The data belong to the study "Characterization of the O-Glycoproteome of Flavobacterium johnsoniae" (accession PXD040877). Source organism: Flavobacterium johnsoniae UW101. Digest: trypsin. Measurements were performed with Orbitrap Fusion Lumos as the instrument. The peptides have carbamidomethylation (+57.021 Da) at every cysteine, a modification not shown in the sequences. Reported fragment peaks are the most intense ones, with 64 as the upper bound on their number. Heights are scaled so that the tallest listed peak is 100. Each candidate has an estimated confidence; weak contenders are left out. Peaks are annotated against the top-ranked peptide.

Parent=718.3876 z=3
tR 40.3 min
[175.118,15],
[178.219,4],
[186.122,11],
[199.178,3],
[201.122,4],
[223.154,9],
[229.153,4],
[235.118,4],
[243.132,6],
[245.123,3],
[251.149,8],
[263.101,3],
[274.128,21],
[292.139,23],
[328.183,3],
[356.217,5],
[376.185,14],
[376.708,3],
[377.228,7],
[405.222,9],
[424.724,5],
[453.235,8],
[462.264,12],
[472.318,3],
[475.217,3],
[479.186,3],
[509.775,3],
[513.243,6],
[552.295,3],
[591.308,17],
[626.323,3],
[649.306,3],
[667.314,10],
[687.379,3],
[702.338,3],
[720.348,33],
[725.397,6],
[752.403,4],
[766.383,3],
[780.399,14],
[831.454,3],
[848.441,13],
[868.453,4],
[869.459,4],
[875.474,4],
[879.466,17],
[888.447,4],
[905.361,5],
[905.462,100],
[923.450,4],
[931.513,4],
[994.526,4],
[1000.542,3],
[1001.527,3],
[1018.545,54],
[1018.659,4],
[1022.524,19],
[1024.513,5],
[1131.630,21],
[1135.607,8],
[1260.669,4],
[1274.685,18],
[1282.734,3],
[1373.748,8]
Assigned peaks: 175.118 -> y1; 462.264 -> y4; 591.308 -> y5; 720.348 -> y6; 848.441 -> y7; 424.724 -> y7++; 905.462 -> y8; 453.235 -> y8++; 1018.545 -> y9; 509.775 -> y9++; 1131.630 -> y10; 1274.685 -> y11; 1373.748 -> y12; 687.379 -> y12++; 931.513 -> y16++; 292.139 -> b3; 405.222 -> b4; 667.314 -> b6; 780.399 -> b7; 879.466 -> b8; 1022.524 -> b9; 1135.607 -> b10; 245.123 -> y2-NH3; 702.338 -> y6-H2O; 1000.542 -> y9-H2O; 1001.527 -> y9-NH3; 274.128 -> b3-H2O; 649.306 -> b6-H2O; 377.228 -> a4; 752.403 -> a7; 994.526 -> a9; 186.122 -> internal GK; 201.122 -> internal TV; 223.154 -> internal HL-CO; 235.118 -> internal PH; 243.132 -> internal VE(+14.02); 251.149 -> internal HL; 263.101 -> internal FD; 328.183 -> internal DIV; 356.217 -> internal IVE(+14.02); 376.185 -> internal LFD; 513.243 -> internal HLFD
Shortlist: {"GPHLFDIVE(+14.02)IIGKEETVSR": "very likely"}
Formula: C97H157N25O30; Precursor error: -5.5 ppm; Bonds covered: 13 of 18; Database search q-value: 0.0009; From protein: Glutamate--tRNA ligase (gltX, A5FL73); Residues: 475-493; Measured neutral mass: 2152.141 Da; Residues the ladder does not order: G1-H3, F5-D6, T16-S18